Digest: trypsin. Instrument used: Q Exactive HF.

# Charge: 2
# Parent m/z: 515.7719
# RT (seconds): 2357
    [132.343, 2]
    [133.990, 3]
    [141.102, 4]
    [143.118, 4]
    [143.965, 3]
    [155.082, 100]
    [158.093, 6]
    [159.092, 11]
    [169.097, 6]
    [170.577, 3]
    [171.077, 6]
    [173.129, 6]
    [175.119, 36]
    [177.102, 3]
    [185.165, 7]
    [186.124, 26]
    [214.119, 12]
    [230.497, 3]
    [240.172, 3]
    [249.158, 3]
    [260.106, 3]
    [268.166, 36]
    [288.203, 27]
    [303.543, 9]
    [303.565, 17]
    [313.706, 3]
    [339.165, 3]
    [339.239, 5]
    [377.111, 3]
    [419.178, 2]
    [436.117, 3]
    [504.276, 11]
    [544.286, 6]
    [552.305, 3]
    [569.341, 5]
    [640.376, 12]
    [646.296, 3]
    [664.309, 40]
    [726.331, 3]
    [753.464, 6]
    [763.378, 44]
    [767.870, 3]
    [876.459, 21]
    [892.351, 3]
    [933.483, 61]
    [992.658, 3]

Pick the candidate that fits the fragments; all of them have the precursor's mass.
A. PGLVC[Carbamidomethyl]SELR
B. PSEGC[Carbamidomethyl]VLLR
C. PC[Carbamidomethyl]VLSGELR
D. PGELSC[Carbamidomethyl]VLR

Candidate A. Per candidate, the matched b and y ions number 9 for A, 3 for B, 3 for C and 5 for D.

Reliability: high
What each peak is: b(2) 155.082; y(8) 933.483; y(6) 763.378; y(5) 664.309; b(3) 268.166; y(1) 175.119; y(2) 288.203; y(7) 876.459; y(4) 504.276; y(1)-NH3 158.093; a(3) 240.172; int. C[Carbamidomethyl]SE 377.111; int. VC[Carbamidomethyl] 260.106; y(5)-H2O 646.296